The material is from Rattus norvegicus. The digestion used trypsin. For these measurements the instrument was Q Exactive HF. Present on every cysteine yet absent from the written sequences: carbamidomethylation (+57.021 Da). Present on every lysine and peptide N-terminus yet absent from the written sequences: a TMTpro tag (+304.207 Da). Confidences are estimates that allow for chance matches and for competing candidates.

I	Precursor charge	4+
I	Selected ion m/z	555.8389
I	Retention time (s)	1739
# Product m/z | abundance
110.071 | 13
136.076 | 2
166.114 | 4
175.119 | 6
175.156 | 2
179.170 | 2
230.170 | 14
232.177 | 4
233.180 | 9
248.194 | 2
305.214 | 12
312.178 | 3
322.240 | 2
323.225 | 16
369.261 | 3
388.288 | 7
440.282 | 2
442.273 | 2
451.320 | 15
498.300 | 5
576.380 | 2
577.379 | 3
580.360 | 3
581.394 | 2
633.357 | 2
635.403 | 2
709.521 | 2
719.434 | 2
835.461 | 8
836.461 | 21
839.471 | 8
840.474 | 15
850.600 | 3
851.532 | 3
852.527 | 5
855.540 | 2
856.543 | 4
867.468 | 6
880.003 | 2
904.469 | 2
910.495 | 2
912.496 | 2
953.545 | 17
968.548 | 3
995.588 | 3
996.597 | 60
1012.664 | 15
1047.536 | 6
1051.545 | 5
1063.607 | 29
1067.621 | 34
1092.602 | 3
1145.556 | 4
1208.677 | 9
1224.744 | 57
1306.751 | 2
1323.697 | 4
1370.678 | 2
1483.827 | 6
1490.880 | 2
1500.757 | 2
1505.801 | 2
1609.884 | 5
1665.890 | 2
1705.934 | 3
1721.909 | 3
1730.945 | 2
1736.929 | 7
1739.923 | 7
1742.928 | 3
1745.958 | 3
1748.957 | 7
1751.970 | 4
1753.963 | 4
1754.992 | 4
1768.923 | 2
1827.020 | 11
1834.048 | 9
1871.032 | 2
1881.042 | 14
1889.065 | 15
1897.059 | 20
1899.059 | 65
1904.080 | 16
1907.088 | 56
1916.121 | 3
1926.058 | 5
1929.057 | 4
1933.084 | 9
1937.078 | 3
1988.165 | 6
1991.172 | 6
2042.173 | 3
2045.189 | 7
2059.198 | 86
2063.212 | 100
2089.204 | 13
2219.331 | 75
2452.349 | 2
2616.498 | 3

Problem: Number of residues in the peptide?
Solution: It contains 9 residues.

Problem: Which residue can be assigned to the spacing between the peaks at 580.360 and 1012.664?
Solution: The peaks are 432.304 apart, matching lysine (K) with a TMTpro tag with residue mass 432.302.

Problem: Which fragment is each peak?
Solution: 451.320: y1 +K, 580.360: y2 +E, 1012.664: y3 +K, 1224.744: y5 +PD, 1483.827: y8 +GSD, 369.261: b1++ +K, 996.597: b4 +GSD, 1208.677: b6 +PD, 709.521: a1, 305.214: intact tag

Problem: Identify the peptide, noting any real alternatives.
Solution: KGSDPDKEK
Probability: 99%
Could also be: none

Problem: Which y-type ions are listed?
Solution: y1, y2, y3, y5 and y8.

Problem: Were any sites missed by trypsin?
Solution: The enzyme failed to cut after K1 and K7, giving a count of 2.